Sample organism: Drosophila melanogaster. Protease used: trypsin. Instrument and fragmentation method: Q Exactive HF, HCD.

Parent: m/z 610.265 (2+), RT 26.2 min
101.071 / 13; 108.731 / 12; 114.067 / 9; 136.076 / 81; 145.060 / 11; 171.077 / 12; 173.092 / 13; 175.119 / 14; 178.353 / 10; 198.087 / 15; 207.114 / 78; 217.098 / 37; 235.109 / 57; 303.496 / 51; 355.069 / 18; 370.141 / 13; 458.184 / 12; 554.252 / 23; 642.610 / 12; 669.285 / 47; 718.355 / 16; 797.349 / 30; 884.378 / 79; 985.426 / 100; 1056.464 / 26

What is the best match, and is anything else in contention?
YATSQDESYR (very strong)

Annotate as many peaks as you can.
{"immonium Q": 101.071, "immonium Y": 136.076, "int(AT)": 173.092, "y1": 175.119, "a2": 207.114, "b2-18": 217.098, "b2": 235.109, "y5": 669.285, "y6": 797.349, "y7": 884.378, "y8": 985.426, "y9": 1056.464}

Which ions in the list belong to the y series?
y1, y5, y6, y7, y8 and y9.

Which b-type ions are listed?
b2.